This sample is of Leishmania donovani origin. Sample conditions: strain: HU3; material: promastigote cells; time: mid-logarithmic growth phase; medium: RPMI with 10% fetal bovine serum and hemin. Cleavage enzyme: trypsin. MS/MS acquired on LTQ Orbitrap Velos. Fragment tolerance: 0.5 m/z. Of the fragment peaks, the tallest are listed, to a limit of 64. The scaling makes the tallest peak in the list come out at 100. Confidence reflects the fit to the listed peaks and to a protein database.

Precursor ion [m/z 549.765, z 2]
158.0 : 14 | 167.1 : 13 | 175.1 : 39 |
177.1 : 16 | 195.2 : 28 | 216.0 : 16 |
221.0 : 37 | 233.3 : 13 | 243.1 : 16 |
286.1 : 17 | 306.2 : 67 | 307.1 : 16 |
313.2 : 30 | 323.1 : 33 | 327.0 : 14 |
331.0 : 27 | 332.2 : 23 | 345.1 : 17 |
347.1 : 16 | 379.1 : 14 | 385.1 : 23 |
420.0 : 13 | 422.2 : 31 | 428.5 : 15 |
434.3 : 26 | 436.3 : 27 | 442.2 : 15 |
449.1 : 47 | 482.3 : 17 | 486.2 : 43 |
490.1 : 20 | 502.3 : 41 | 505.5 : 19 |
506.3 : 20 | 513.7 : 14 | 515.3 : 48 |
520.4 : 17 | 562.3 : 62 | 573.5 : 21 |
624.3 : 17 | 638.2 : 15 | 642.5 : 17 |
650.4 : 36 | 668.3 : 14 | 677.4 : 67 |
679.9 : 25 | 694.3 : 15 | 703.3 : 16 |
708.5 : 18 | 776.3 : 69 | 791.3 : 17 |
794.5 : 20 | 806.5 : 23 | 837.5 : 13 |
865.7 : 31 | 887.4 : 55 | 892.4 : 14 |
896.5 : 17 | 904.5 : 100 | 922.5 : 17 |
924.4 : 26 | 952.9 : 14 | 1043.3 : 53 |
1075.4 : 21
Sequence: GHQVDIGGC[Carbamidomethyl]R (almost certain)
Modifications: carbamidomethylation on C9
Calculated mass: 1097.5036 Da
Share of listed intensity explained: 38%
From protein: Cytoplasmic translation machinery associated protein, putative (CGC20_30670, A0A3S5H6H9)
Taxon: Leishmania donovani
Stretches of unproven order: G1-H2, G7-C9
Fragment matches:
175.1 y1 +R
449.1 y4 +GGC[Carbamidomethyl]
562.3 y5 +I
677.4 y6 +D
776.3 y7 +V
904.5 y8 +Q
195.2 b2 +GH
323.1 b3 +Q
422.2 b4 +V
650.4 b6 +DI
924.4 b9 +GGC[Carbamidomethyl]
158.0 y1-17
177.1 b2-18
306.2 b3-17
167.1 a2